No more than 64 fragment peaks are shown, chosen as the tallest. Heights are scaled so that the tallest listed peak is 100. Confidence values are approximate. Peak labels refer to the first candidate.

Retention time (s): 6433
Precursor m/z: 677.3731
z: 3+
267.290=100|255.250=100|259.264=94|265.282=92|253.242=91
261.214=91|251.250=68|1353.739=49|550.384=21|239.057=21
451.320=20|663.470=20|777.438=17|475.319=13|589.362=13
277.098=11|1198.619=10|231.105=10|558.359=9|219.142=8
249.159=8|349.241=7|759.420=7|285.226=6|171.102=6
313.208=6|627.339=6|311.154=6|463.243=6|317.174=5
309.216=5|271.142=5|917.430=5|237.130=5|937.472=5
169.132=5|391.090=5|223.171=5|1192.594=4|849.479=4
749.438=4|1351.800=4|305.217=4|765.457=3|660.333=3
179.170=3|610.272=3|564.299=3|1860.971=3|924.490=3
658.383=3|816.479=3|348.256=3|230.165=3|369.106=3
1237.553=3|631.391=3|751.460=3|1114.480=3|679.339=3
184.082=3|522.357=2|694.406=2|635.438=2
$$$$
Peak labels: y1 451.320 | y2 550.384 | y3 663.470 | y8(2+) 627.339 | b2 475.319 | b3 589.362 | b5 777.438 | b6 937.472 | b4-18 658.383
Plausible peptides:
1. [+304.2071]-GLNSTC[+57.0215]DDSILVK[+304.2071]: 0.90
Molecular formula: C74[13C]14H150N18[15N]4O29S
Calculated monoisotopic mass: 2029.1011 Da
Precursor error: -1.8 ppm
Bonds covered: 7 of 12
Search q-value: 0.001
Precursor neutral mass: 2029.097 Da
Order taken from the database: G1-L2, S4-T5, D7-I10

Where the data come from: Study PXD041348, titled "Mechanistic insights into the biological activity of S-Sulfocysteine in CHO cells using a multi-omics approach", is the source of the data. This one is from Cricetulus griseus. Protease used: trypsin. Spectra were acquired on timsTOF Pro.